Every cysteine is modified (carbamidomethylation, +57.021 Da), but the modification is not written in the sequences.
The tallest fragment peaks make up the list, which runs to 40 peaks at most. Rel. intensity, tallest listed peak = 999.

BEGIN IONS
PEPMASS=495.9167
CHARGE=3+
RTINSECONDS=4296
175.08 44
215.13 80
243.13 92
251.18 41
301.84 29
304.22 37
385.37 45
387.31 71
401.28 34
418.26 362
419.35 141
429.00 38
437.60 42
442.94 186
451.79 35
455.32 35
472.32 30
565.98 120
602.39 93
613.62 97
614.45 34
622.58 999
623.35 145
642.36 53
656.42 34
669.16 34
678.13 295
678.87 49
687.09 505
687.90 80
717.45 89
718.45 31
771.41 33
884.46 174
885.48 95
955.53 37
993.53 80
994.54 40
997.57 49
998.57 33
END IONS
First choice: IEIHFEDLANER
Certainty: 0.99
Elemental formula: C65H100N18O22 | Calculated mass: 1484.7260 Da | Cleavages seen: 10 of 11 | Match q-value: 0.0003 | Protein: DNA 3'-5' helicase (pcrA, Q600N7) | Residues: 345-356 | Organism: Mesomycoplasma hyopneumoniae | Stretches of unproven order: F5-E6
Matched peaks: 175.08 -> y1 | 215.13 -> a2 | 243.13 -> b2 | 301.84 -> y5^2 | 304.22 -> y2 | 385.37 -> b6^2 | 401.28 -> y3-17 | 418.26 -> y3 | 419.35 -> y3 M+1 | 442.94 -> b7^2 | 472.32 -> y4-17 | 565.98 -> y9^2 | 602.39 -> y5 | 613.62 -> y10-18^2 | 622.58 -> y10^2 | 656.42 -> b11^2 | 678.13 -> y11-18^2 | 687.09 -> y11^2 | 717.45 -> y6 | 718.45 -> y6 M+1 | 884.46 -> b7 | 885.48 -> b7 M+1 | 993.53 -> y8 | 994.54 -> y8 M+1 | 997.57 -> b8 | 998.57 -> b8 M+1

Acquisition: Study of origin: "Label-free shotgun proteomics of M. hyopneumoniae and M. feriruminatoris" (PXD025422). Species listed for the study: Mesomycoplasma hyopneumoniae 232 and Mycoplasma feriruminatoris. Recorded for this sample: strain: 232; material: cells; medium: Hayflick medium without glucose with 0.5% sodium pyruvate; time: 48 h growth. The digest was prepared with trypsin. The mass spectrometer used was LTQ Orbitrap Velos, with CID as the fragmentation method. Fragment tolerance: 0.5 m/z.